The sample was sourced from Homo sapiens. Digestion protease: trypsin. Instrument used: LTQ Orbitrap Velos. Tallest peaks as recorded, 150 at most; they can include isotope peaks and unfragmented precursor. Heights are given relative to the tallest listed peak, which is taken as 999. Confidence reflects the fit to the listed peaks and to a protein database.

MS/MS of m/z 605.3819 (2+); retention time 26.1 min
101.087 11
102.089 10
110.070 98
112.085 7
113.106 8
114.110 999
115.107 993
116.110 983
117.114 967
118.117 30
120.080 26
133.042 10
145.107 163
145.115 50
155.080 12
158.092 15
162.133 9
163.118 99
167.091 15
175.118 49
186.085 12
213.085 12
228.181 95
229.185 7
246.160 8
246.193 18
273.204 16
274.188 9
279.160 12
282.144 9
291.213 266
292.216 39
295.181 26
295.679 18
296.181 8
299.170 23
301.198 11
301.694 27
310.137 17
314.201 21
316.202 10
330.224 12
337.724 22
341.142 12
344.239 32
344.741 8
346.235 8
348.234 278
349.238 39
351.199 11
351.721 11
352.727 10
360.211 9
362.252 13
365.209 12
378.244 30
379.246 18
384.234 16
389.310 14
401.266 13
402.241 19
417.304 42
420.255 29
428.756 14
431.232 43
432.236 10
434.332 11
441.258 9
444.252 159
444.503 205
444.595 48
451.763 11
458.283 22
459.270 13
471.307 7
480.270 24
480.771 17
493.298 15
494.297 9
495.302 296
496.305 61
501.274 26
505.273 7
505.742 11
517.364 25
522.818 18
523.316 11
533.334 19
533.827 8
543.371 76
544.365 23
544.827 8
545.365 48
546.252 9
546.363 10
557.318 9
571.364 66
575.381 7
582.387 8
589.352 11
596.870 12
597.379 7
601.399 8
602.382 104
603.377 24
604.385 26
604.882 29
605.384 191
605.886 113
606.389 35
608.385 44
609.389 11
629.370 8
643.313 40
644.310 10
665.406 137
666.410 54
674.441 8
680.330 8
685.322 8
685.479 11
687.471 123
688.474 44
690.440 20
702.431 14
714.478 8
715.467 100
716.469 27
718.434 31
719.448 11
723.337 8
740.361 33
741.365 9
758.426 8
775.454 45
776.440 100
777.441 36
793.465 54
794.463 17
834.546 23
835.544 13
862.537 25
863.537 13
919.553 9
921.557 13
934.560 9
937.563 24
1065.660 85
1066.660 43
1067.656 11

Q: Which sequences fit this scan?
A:
* [iTRAQ4plex]-K[iTRAQ4plex]QGIFGK[iTRAQ4plex] [firm]

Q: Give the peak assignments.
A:
114.11	tag reporter
115.11	tag reporter
116.11	tag reporter
117.11	tag reporter
495.30	y3
348.23	y2
291.21	y1
605.38	parent^2
145.11	tag ion
665.41	y5
687.47	a4
605.89	parent^2+i
602.38	b3
776.44	y6-NH3
715.47	b4
496.31	y3+i
793.47	y6
666.41	y5+i
545.37	b2
688.47	a4+i
608.39	y4
417.30	b1
292.22	y1+i
349.24	y2+i
777.44	y6-NH3+i
606.39	parent^2+2i
118.12	tag reporter+i
716.47	b4+i
120.08	immonium F
862.54	b5
517.36	a2
603.38	b3+i
834.55	a5
299.17	int. QGI
794.46	y6+i
273.20	y1-H2O
389.31	a1
863.54	b5+i
835.54	a5+i
596.87	parent-NH3^2
330.22	y2-H2O
609.39	y4+i
451.76	b6-NH3^2
546.36	b2+i
274.19	y1-NH3
919.55	b6
597.38	parent-NH3^2+i

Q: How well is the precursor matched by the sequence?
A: Theoretical m/z 605.3876; mass error -9.4 ppm.

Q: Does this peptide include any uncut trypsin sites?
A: Missed sites: 1, after K1.